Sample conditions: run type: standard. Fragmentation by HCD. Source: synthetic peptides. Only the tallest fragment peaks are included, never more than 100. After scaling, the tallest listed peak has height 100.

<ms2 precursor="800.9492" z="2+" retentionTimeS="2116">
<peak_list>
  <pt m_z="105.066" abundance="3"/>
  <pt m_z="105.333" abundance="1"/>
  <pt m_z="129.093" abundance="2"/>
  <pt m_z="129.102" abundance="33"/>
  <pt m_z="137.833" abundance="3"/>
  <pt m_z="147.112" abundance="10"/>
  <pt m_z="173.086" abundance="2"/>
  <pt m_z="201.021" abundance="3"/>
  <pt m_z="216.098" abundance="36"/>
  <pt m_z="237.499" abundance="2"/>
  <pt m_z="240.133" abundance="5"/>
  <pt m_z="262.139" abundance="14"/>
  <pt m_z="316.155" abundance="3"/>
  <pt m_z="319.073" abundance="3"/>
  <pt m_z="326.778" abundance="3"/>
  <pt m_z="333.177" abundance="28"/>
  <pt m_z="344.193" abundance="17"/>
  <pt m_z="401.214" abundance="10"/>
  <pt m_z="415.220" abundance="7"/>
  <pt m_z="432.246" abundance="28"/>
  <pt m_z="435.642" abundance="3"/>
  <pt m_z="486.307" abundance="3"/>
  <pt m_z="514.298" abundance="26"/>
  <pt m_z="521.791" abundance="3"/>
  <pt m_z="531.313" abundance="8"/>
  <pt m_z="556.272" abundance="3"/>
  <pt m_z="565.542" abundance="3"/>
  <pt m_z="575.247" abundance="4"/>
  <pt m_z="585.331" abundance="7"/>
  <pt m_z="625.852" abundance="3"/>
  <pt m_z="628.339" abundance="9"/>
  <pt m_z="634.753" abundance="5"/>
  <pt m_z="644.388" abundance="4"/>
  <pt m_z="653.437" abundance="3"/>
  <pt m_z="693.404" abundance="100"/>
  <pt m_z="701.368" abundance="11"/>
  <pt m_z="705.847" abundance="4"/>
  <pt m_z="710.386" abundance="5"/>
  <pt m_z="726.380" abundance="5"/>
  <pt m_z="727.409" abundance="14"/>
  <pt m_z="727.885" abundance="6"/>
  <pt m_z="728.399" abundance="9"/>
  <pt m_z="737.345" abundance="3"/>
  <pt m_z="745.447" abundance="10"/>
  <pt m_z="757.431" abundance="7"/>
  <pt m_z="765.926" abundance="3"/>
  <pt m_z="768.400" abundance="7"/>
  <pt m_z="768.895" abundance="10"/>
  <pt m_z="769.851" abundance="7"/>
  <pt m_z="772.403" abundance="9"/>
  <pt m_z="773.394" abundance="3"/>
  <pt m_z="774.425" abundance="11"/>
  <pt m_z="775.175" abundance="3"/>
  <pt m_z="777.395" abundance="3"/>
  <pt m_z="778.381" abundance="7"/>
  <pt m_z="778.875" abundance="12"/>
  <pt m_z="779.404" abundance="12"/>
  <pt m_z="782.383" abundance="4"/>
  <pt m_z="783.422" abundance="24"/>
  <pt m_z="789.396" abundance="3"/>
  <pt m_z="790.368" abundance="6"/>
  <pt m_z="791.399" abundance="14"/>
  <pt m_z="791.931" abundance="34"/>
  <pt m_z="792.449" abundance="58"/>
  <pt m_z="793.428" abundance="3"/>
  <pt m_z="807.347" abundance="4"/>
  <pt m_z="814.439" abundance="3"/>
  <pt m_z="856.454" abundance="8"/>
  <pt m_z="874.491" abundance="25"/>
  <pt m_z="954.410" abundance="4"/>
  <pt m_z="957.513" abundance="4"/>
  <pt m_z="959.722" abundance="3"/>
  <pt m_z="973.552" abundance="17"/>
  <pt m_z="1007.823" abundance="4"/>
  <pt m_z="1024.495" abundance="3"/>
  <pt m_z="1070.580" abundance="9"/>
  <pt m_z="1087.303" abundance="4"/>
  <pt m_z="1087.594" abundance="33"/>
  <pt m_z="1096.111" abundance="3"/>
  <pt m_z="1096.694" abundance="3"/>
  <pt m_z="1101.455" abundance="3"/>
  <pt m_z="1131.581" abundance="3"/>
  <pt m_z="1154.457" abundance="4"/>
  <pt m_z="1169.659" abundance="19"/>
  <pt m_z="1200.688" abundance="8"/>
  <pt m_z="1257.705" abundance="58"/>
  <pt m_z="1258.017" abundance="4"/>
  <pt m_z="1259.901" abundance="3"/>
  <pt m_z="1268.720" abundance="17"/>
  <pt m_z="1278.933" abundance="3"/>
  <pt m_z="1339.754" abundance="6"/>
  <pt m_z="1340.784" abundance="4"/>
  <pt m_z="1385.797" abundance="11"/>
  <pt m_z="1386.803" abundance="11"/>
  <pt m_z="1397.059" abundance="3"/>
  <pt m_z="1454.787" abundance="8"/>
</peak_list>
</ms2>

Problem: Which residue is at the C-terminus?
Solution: Lysine (K).

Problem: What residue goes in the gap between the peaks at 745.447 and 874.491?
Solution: The gap amounts to 129.044; the matching residue is glutamate (E) at residue mass 129.043.

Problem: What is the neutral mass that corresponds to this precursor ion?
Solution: 1599.884 Da [(m/z − 1.00728) × 2].

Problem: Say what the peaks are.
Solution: 147.112 [y1], 262.139 [y2], 333.177 [y3], 432.246 [y4], 531.313 [y5], 644.388 [y6], 745.447 [y7], 874.491 [y8], 973.552 [y9], 1087.594 [y10], 1200.688 [y11], 1257.705 [y12], 1385.797 [y13], 693.404 [y13^2], 757.431 [y14^2], 216.098 [b2], 344.193 [b3], 401.214 [b4], 514.298 [b5], 628.339 [b6], 727.409 [b7], 856.454 [b8], 957.513 [b9], 1070.580 [b10], 1169.659 [b11], 585.331 [b11^2], 1268.720 [b12], 1339.754 [b13], 1454.787 [b14], 727.885 [b14^2], 129.102 [y1-18], 316.155 [y3-17], 415.220 [y4-17], 710.386 [b7-17], 625.852 [b12-18^2], 791.931 [prec-18^2], 1386.803 [y13 M+1]

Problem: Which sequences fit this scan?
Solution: SQKGLNVETLVVADK (very strong)

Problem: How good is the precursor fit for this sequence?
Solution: The calculated m/z equals 800.9489; accordingly, the error equals +0.4 ppm.

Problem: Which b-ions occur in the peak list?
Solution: b2, b3, b4, b5, b6, b7, b8, b9, b10, b11, b12, b13 and b14.

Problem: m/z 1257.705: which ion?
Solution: The ion observed at m/z 1257.705 is y12. It represents the last 12 residues (GLNVETLVVADK), charge 1+.

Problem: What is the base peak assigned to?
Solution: m/z 693.404: y13^2, the last 13 residues (KGLNVETLVVADK), charge 2+.